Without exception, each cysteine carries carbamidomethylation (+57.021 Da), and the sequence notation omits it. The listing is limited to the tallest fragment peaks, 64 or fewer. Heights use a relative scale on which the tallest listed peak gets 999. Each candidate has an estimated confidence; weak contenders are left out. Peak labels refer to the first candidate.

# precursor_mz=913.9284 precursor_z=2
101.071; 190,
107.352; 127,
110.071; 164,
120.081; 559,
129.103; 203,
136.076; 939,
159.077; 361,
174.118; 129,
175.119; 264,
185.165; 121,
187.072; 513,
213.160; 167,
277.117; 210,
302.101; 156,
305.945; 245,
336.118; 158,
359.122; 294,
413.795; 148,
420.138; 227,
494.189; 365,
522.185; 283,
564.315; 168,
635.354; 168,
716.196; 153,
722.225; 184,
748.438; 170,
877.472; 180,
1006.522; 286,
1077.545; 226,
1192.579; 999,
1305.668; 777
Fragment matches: 175.12 (y1), 564.32 (y4), 635.35 (y5), 748.44 (y6), 877.47 (y7), 1006.52 (y8), 1077.55 (y9), 1192.58 (y10), 1305.67 (y11), 187.07 (b2), 302.10 (b3), 359.12 (b4), 522.19 (b5), 159.08 (a2), 494.19 (a5), 336.12 (internal DGY), 120.08 (immonium F), 136.08 (immonium Y)
Proposed peptide: N[+0.9840]ADGYIDAEELAEIFR
Confidence in the match: very strong, 98%
PTMs: deamidation on N1; Calculated monoisotopic mass: 1825.8370 Da; Precursor mass error: +2.9 ppm; Cleavages seen: 12 of 15; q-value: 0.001; Organism: Mus musculus; Measured neutral mass: 1825.842 Da

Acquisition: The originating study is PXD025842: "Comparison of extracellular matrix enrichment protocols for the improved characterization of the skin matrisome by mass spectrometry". This sample is of Mus musculus origin. Sample details: material: back skin; extract: enzymatic decellularization (phospholipase A2). Proteins were proteolysed with trypsin. Instrument: Q Exactive HF.